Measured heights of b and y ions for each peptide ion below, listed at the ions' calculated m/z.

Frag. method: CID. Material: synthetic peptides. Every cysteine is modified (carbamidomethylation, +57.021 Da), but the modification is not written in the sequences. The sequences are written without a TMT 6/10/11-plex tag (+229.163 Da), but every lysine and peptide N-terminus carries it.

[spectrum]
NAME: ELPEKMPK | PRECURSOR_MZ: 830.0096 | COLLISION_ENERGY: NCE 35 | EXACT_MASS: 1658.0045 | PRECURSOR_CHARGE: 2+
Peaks
  359.213;42 <b1>
  376.276;9 <y1>
  472.297;45 <b2>
  473.328;62 <y2>
  481.317;19 <y4^2+>
  528.329;7 <b5^2+>
  545.838;2 <y5^2+>
  569.350;2 <b3>
  593.849;17 <b6^2+>
  594.365;60 <y6^2+>
  604.369;15 <y3>
  642.375;23 <b7^2+>
  650.907;81 <y7^2+>
  698.392;19 <b4>
  961.627;22 <y4>
  1055.650;23 <b5>
  1090.669;3 <y5>
  1186.691;49 <b6>
  1187.722;100 <y6>
  1283.743;10 <b7>
  1300.806;20 <y7>

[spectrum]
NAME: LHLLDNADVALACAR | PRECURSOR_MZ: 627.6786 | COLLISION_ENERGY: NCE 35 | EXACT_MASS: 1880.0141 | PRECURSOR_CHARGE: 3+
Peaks
  246.156;1 <y2>
  297.202;2 <b3^2+>
  343.254;3 <b1>
  353.744;4 <b4^2+>
  380.710;1 <y7^2+>
  406.187;13 <y3>
  411.258;9 <b5^2+>
  477.224;33 <y4>
  480.313;5 <b2>
  561.311;100 <b8^2+>
  588.277;5 <y11^2+>
  590.308;34 <y5>
  593.397;6 <b3>
  610.845;66 <b9^2+>
  644.819;1 <y12^2+>
  646.364;51 <b10^2+>
  661.345;50 <y6>
  701.361;2 <y13^2+>
  702.906;19 <b11^2+>
  706.481;6 <b4>
  738.425;9 <b12^2+>
  760.413;15 <y7>
  769.891;2 <y14^2+>
  818.440;2 <b13^2+>
  821.508;2 <b5>
  853.958;3 <b14^2+>
  875.440;21 <y8>
  946.477;3 <y9>
  1060.520;3 <y10>
  1121.615;1 <b8>
  1175.547;2 <y11>

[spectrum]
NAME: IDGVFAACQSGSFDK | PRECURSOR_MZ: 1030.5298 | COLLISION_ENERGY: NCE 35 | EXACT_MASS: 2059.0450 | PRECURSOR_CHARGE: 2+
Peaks
  343.254;13 <b1>
  376.276;78 <y1>
  458.281;100 <b2>
  491.303;12 <y2>
  515.303;33 <b3>
  614.371;57 <b4>
  638.371;12 <y3>
  725.403;10 <y4>
  761.440;61 <b5>
  773.382;1 <y12^2+>
  782.425;31 <y5>
  801.893;1 <y13^2+>
  832.477;65 <b6>
  859.406;2 <y14^2+>
  869.457;41 <y6>
  903.514;50 <b7>
  997.515;36 <y7>
  1063.544;18 <b8>
  1157.546;52 <y8>
  1191.603;22 <b9>
  1228.583;66 <y9>
  1278.635;15 <b10>
  1299.620;53 <y10>
  1335.656;7 <b11>
  1422.688;8 <b12>
  1446.688;56 <y11>
  1545.757;5 <y12>
  1569.757;5 <b13>
  1602.778;89 <y13>
  1684.784;69 <b14>
  1717.805;21 <y14>

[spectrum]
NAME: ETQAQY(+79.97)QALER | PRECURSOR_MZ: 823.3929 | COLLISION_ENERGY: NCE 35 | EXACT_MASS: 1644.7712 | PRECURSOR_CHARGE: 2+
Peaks
  304.162;14 <y2>
  359.213;52 <b1>
  417.246;14 <y3>
  460.260;28 <b2>
  488.283;18 <y4>
  588.319;72 <b3>
  616.341;18 <y5>
  644.290;2 <y10^2+>
  659.356;41 <b4>
  787.415;56 <b5>
  859.371;29 <y6>
  987.430;12 <y7>
  1030.444;24 <b6>
  1058.467;100 <y8>
  1158.503;25 <b7>
  1186.525;3 <y9>
  1229.540;36 <b8>
  1287.573;71 <y10>
  1342.624;30 <b9>
  1471.667;58 <b10>

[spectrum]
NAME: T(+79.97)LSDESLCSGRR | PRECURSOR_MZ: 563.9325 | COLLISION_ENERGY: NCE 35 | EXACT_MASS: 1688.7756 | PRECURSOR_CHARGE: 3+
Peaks
  175.119;5 <y1>
  318.156;4 <y5^2+>
  331.220;2 <y2>
  374.698;4 <y6^2+>
  388.242;2 <y3>
  411.184;8 <b1>
  418.214;35 <y7^2+>
  475.274;6 <y4>
  482.735;100 <y8^2+>
  524.268;5 <b2>
  540.249;10 <y9^2+>
  583.765;7 <y10^2+>
  611.300;2 <b3>
  635.304;4 <y5>
  640.307;19 <y11^2+>
  726.327;25 <b4>
  748.388;1 <y6>
  758.339;17 <b11^2+>
  855.370;6 <b5>
  942.402;1 <b6>

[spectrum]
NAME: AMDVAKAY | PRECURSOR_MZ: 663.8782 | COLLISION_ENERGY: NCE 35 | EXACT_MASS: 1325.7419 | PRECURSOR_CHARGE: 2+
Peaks
  301.207;16 <b1>
  432.248;16 <b2>
  537.823;87 <b6^2+>
  547.275;100 <b3>
  573.341;94 <b7^2+>
  610.376;13 <y3>
  646.343;34 <b4>
  681.413;21 <y4>
  717.380;10 <b5>
  780.482;82 <y5>
  895.509;17 <y6>
  1026.549;18 <y7>

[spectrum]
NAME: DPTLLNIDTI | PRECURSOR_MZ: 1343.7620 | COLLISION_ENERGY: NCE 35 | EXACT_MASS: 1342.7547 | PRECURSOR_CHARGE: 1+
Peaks
  442.250;1 <b2>
  543.298;9 <b3>
  656.382;30 <b4>
  769.466;42 <b5>
  883.509;64 <b6>
  996.593;41 <b7>
  999.572;14 <y9>
  1111.620;100 <b8>
  1212.667;20 <b9>

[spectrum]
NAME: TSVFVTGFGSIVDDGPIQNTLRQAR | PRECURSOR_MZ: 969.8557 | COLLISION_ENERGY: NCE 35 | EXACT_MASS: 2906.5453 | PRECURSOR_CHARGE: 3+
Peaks
  374.215;2 <y3>
  418.250;2 <b2>
  429.749;1 <y7^2+>
  517.318;4 <b3>
  530.316;1 <y4>
  627.357;100 <y11^2+>
  664.387;5 <b4>
  684.871;33 <y12^2+>
  742.384;2 <y13^2+>
  744.448;1 <y6>
  763.455;6 <b5>
  848.460;2 <y15^2+>
  858.490;2 <y7>
  864.503;5 <b6>
  891.977;3 <y16^2+>
  920.487;4 <y17^2+>
  921.524;7 <b7>
  994.021;1 <y18^2+>
  1022.532;6 <y19^2+>
  1068.593;4 <b8>
  1073.056;6 <y20^2+>
  1122.590;4 <y21^2+>
  1125.614;2 <b9>
  1196.686;9 <y10>
  1212.646;4 <b10>
  1245.659;4 <y23^2+>
  1253.707;6 <y11>
  1267.676;5 <b22^2+>
  1289.175;8 <y24^2+>
  1325.730;3 <b11>
  1331.706;4 <b23^2+>
  1367.224;5 <b24^2+>
  1368.734;3 <y12>
  1424.799;2 <b12>
  1539.826;10 <b13>
  1654.853;30 <b14>
  1782.946;2 <y16>

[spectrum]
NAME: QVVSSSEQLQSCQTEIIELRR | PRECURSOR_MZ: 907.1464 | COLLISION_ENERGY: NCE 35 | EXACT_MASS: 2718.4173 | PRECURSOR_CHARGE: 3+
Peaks
  331.220;4 <y2>
  343.719;4 <y5^2+>
  358.229;32 <b1>
  400.261;18 <y6^2+>
  444.304;18 <y3>
  457.297;36 <b2>
  464.782;7 <y7^2+>
  515.306;11 <y8^2+>
  556.366;50 <b3>
  573.347;7 <y4>
  579.336;7 <y9^2+>
  643.398;21 <b4>
  659.351;11 <y10^2+>
  686.431;11 <y5>
  730.430;18 <b5>
  766.896;11 <y12^2+>
  799.515;29 <y6>
  817.462;18 <b6>
  823.438;11 <y13^2+>
  887.467;46 <y14^2+>
  928.557;11 <y7>
  946.504;39 <b7>
  951.989;11 <y15^2+>
  995.505;14 <y16^2+>
  1029.605;7 <y8>
  1039.021;14 <y17^2+>
  1074.563;50 <b8>
  1082.537;43 <y18^2+>
  1132.071;64 <y19^2+>
  1157.664;7 <y9>
  1181.605;100 <y20^2+>
  1187.647;32 <b9>
  1273.160;79 <b20^2+>
  1315.706;25 <b10>
  1317.694;7 <y10>
  1402.738;7 <b11>
  1404.726;4 <y11>
  1562.768;7 <b12>
  1920.917;4 <b15>

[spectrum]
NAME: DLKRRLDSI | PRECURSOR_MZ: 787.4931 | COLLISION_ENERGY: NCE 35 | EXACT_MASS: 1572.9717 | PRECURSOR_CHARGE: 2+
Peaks
  345.197;5 <b1>
  558.856;7 <y7^2+>
  564.374;7 <b5^2+>
  603.346;3 <y5>
  615.398;56 <y8^2+>
  620.916;8 <b6^2+>
  678.430;100 <b7^2+>
  721.946;30 <b8^2+>
  759.447;2 <y6>
  971.640;2 <b4>
  1229.789;4 <y8>

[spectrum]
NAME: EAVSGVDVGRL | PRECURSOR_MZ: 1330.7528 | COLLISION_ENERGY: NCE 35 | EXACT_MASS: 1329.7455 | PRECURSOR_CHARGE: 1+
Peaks
  430.250;8 <b2>
  444.293;69 <y4>
  529.318;15 <b3>
  559.320;4 <y5>
  616.350;8 <b4>
  658.388;1 <y6>
  673.372;13 <b5>
  715.410;7 <y7>
  772.440;17 <b6>
  802.442;6 <y8>
  887.467;100 <b7>
  901.510;5 <y9>
  972.547;91 <y10>
  986.536;25 <b8>
  1043.557;11 <b9>
  1199.658;51 <b10>

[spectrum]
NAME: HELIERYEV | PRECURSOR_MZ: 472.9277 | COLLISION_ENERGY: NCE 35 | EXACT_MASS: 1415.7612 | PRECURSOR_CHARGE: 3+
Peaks
  184.118;2 <b1^2+>
  247.129;1 <y2>
  248.639;17 <b2^2+>
  305.182;58 <b3^2+>
  348.172;19 <y5^2+>
  361.724;20 <b4^2+>
  367.229;21 <b1>
  404.714;13 <y6^2+>
  410.192;2 <y3>
  426.245;6 <b5^2+>
  461.256;6 <y7^2+>
  496.272;37 <b2>
  504.295;9 <b6^2+>
  525.777;2 <y8^2+>
  566.293;10 <y4>
  585.827;10 <b7^2+>
  609.356;39 <b3>
  650.348;100 <b8^2+>
  695.336;54 <y5>
  722.440;3 <b4>
  808.420;36 <y6>
  921.504;3 <y7>